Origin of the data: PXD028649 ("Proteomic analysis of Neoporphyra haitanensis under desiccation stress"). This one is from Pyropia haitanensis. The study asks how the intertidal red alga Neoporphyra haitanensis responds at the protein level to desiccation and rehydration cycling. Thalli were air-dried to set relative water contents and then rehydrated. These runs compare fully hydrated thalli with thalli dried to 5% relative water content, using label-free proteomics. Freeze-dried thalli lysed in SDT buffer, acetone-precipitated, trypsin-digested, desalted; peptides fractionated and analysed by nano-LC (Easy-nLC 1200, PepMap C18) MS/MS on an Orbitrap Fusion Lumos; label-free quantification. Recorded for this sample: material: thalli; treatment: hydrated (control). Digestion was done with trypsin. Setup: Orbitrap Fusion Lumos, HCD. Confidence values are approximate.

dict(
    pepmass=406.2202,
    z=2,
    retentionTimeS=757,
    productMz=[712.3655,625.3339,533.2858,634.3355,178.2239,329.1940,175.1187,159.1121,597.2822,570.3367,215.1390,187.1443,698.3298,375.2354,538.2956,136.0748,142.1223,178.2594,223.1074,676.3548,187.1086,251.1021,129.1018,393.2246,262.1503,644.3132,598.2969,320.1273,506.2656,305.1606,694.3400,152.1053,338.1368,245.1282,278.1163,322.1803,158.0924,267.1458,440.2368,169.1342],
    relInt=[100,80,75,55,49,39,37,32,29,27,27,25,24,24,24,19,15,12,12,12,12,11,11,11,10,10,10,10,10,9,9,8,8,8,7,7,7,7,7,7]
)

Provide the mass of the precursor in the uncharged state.
The neutral mass is 810.426 Da, from (m/z − 1.00728) × 2.

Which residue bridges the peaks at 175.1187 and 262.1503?
The difference is 87.0316, which corresponds to serine (S), residue mass 87.0320.

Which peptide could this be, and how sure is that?
1. VSSYLSR: high, 99%

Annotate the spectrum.
ion	m/z
y6	712.3655
y5	625.3339
y1	175.1187
a2	159.1121
y3	375.2354
y4	538.2956
imm. Y	136.0748
int. SY-CO	223.1074
b2	187.1086
int. SY	251.1021
y2	262.1503
int. SSY-H2O	320.1273
y6-H2O	694.3400
int. SSY	338.1368
y2-NH3	245.1282
y1-NH3	158.0924

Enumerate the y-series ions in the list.
y1, y2, y3, y4, y5 and y6.

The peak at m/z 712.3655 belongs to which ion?
The ion y6 gives the peak at m/z 712.3655; it corresponds to the last 6 residues (SSYLSR), charge 1+.